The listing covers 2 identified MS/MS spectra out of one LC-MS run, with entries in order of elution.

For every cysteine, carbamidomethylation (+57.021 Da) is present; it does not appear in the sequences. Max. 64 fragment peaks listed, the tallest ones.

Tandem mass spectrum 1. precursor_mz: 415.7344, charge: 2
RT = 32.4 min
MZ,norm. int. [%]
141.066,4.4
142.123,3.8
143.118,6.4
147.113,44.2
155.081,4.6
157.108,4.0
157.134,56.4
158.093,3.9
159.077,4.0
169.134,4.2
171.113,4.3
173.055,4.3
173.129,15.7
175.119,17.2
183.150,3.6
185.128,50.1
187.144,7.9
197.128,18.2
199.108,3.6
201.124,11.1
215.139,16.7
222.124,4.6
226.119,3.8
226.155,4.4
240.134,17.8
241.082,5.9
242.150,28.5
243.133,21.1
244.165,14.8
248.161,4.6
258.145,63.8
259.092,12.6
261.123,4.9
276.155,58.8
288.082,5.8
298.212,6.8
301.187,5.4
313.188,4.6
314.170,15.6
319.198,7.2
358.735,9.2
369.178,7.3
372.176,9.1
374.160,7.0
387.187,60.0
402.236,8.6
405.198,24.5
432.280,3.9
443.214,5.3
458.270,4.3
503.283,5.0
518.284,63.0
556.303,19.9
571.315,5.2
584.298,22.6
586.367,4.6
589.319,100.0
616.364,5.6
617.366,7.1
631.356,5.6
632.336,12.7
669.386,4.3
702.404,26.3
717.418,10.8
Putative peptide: GALALEEK, probability 0.95
Calculated monoisotopic mass: 829.4545 Da; Bond coverage: 6 of 7; Protein: Myosin-9 (MYH9, F6X485)
Assigned peaks:
ion	m/z
y5	589.319
y2-H2O	258.145
y4	518.284
y3-H2O	387.187
y2	276.155
AL-CO internal	157.134
AL internal	185.128
y1	147.113
b3	242.150
y6	702.404
y3	405.198
LE internal	243.133
ALE internal	314.170
EE internal	259.092
LEE internal	372.176
LAL internal	298.212
EE-H2O internal	241.082
ALEE internal	443.214
y5-H2O	571.315
b4	313.188
Probable second peptide in the scan: ITITTGPK (2+), giving b2 215.139, y2 244.165, y3 301.187, y4 402.236, y5 503.283, y6 616.364, y7 717.418

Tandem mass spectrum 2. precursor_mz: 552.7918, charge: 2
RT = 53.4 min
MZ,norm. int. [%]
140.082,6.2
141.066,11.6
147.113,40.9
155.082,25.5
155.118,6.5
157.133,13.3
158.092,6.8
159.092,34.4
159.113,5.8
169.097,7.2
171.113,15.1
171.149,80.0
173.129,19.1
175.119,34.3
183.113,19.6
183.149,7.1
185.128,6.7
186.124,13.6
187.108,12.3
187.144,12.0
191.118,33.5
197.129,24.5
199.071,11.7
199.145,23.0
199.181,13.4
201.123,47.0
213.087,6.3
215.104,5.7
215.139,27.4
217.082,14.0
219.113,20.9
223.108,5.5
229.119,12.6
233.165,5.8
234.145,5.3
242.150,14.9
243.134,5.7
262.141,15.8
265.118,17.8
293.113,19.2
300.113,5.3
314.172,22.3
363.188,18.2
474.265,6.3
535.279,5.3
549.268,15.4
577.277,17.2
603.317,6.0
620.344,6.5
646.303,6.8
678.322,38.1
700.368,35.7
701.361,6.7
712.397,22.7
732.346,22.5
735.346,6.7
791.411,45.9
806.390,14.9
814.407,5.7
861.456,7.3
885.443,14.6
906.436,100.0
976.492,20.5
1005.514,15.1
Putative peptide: KGIAWWTDK, probability 0.90
Calculated monoisotopic mass: 1103.5764 Da; Bond coverage: 8 of 8; Protein: Cell cycle control protein 50A (TMEM30A, A0A3Q2GZD1)
Assigned peaks:
ion	m/z
y1	147.113
imm W	159.092
y8	976.492
y3	363.188
y2	262.141
y4	549.268
y6	806.390
b2	186.124
b2-NH3	169.097
y5	735.346

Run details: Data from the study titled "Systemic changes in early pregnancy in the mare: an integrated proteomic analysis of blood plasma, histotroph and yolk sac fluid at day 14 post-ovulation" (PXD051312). The sample was obtained from Equus caballus. The enzyme used for digestion was trypsin. The spectra were recorded with HCD fragmentation.